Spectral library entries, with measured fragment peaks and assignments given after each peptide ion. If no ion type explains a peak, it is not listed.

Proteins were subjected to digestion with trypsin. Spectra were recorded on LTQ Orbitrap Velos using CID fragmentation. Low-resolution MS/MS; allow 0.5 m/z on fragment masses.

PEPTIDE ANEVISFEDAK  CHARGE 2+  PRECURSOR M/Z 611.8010
1076.45:17 (b10) / 1038.47:58 (y9 13C) / 1037.41:157 (y9) /
1005.40:25 (b9) / 909.42:86 (y8 13C) / 908.40:306 (y8) /
810.32:237 (y7 13C) / 809.33:999 (y7) / 697.26:178 (y6 13C) /
696.29:897 (y6) / 603.00:109 (prec-18(2+)) / 597.28:31 (b6-17) /
591.25:24 (y5-18) / 528.27:31 (b5 13C) / 527.21:234 (b5) /
510.23:86 (b5-17) / 509.27:33 (b5-18) / 499.22:52 (a5) /
463.17:25 (y4 13C) / 462.21:94 (y4) / 415.15:35 (b4 13C) /
414.12:228 (b4) / 398.21:25 (b4-17 13C) / 397.13:159 (b4-17) /
386.17:38 (a4) / 333.16:54 (y3) / 315.04:146 (b3) /
218.14:27 (y2) / 186.00:47 (b2)
How sure: 0.99

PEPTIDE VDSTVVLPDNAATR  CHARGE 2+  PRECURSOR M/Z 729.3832
1056.59:16 (y10 13C) / 1055.60:51 (y10) / 957.52:156 (y9 13C) /
956.56:646 (y9) / 858.48:128 (y8 13C) / 857.47:559 (y8) /
745.41:179 (y7 13C) / 744.38:999 (y7) / 715.44:67 (b7 13C) /
714.34:254 (b7) / 697.52:76 (b7-18 13C) / 696.38:256 (b7-18) /
647.47:22 (y6) / 602.41:22 (b6 13C) / 601.33:100 (b6) /
584.33:14 (b6-18 13C) / 583.32:118 (b6-18) / 532.18:47 (y5) /
503.28:15 (b5 13C) / 502.26:139 (b5) / 484.25:100 (b5-18) /
474.26:24 (a5) / 403.16:31 (b4)
How sure: 0.99

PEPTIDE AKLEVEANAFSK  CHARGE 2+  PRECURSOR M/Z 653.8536
1108.59:509 (y10 13C) / 1107.55:999 (y10) / 1090.58:34 (y10-17) /
1089.55:20 (y10-18) / 1074.58:58 (b10 13C) / 1073.66:121 (b10) /
1056.60:20 (b10-17) / 995.47:322 (y9 13C) / 994.45:680 (y9) /
927.54:33 (b9 13C) / 926.60:72 (b9) / 866.42:231 (y8 13C) /
865.44:646 (y8) / 855.42:32 (b8) / 848.49:27 (y8-17) /
767.39:219 (y7 13C) / 766.37:607 (y7) / 748.40:39 (y7-18) /
723.47:26 (b7-18) / 670.41:49 (b6) / 644.69:141 (prec-18(2+)) /
638.36:56 (y6 13C) / 637.37:313 (y6) / 618.50:265 (y11(2+)) /
567.23:20 (y5 13C) / 566.39:118 (y5) / 542.32:27 (b5 13C) /
541.35:162 (b5) / 523.46:96 (b5-18) / 513.40:44 (a5) /
452.32:57 (y4) / 443.26:24 (b4 13C) / 442.16:104 (b4) /
424.27:70 (b4-18) / 414.34:20 (a4) / 381.18:82 (y3) /
313.25:100 (b3) / 295.22:97 (b3-18) / 234.10:55 (y2) /
200.16:82 (b2)
How sure: 0.99